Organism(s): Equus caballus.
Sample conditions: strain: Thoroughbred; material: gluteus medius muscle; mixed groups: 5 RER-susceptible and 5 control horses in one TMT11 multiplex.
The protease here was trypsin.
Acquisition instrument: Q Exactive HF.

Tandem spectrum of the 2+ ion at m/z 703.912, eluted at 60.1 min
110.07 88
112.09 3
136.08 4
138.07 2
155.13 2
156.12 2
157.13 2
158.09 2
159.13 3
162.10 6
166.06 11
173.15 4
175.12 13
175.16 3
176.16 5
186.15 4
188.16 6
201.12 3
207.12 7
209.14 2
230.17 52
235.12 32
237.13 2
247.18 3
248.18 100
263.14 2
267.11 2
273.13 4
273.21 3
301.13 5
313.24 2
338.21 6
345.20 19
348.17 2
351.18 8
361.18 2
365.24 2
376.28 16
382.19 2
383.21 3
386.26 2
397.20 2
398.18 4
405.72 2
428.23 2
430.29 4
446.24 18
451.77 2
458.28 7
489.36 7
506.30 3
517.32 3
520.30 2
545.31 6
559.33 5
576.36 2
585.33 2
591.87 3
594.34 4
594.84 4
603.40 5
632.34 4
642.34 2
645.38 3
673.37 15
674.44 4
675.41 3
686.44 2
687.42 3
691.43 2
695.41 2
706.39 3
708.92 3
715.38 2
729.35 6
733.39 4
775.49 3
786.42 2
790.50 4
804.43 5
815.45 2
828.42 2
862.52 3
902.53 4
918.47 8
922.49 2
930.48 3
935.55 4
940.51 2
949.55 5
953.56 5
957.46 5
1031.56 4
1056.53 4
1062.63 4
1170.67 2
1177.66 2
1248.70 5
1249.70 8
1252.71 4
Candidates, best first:
- (tmt)-DLSSTANLK(tmt), 99%
Modified residues: a TMT 6/10/11-plex tag on the N-terminus and a TMT 6/10/11-plex tag on K9 | Chemical formula: C55[13C]8H109N13[15N]2O20 | Monoisotopic mass: 1405.8182 Da | Share of listed intensity explained: 25% | Backbone bonds with an ion: 8 of 8 | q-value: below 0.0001 | Taxon: Equus caballus | Residues the ladder does not order: none
Ion assignments:
mz,ion
230.17,intact tag
345.20,b1
376.28,y1
430.29,a2
458.28,b2
489.36,y2
517.32,a3
545.31,b3
603.40,y3
632.34,b4
674.44,y4
695.41,precursor-NH3(2+)
715.38,b5-H2O
733.39,b5
775.49,y5
786.42,b6-H2O
804.43,b6
862.52,y6
918.47,b7
949.55,y7
1031.56,b8
1062.63,y8